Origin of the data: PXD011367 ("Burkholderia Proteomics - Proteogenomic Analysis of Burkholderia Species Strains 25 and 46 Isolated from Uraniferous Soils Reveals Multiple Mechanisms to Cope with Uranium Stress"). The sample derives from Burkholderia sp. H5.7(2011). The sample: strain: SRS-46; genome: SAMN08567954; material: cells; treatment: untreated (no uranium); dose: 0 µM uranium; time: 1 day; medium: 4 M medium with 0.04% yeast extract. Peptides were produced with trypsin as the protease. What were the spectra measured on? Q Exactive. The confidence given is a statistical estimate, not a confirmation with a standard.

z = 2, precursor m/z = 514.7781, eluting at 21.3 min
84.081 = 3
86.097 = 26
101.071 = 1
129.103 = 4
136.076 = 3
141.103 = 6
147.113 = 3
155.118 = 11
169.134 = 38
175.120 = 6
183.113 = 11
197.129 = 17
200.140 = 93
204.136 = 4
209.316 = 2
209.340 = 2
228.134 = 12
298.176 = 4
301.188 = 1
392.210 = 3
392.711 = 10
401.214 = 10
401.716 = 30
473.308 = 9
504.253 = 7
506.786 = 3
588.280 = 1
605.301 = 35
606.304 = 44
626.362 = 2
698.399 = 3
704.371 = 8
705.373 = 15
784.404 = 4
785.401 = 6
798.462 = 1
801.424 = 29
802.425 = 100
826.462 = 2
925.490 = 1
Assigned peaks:
imm L/I: 86.097
imm Q: 101.071
internal PV-CO: 169.134
y1: 175.120
internal PV: 197.129
a2: 200.140
b2: 228.134
internal PVT: 298.176
y7-H2O(2+): 392.210
y7(2+): 401.214
y4: 504.253
y5-NH3: 588.280
y5: 605.301
y6: 704.371
y7-NH3: 784.404
y7: 801.424
Best candidate: NIPVTSQNR
ID confidence: 99%
Modifications: none
Chemical formula: C42H73N15O15
Calculated mass: 1027.5411 Da
Precursor mass error: +0.6 ppm
Intensity explained: 51%
Bonds covered: 5 of 8
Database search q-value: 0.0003
Precursor neutral mass: 1027.542 Da